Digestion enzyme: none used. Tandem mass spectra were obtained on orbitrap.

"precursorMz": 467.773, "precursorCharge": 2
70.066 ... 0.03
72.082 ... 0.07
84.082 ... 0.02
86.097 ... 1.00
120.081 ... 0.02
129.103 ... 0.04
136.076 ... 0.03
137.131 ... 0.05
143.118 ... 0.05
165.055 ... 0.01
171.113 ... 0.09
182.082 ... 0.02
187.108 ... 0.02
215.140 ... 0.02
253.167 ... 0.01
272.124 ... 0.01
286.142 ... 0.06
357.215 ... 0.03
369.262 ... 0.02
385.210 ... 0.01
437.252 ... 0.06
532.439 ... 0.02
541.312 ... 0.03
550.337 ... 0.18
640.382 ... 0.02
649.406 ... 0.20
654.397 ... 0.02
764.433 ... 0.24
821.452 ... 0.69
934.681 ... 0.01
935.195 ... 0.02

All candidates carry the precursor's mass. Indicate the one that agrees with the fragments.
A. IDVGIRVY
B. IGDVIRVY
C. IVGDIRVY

Best fit: B
Matched ions (b and y): 6 for A, 10 for B and 6 for C.

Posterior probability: 99%
Assigned peaks:
86.097 → immonium L/I
821.452 → y7
764.433 → y6
649.406 → y5
550.337 → y4
171.113 → b2
72.082 → immonium V
286.142 → b3
437.252 → y3
143.118 → a2
357.215 → a4
136.076 → immonium Y
654.397 → b6
182.082 → y1
369.262 → internal VIR
385.210 → b4
272.124 → internal GDV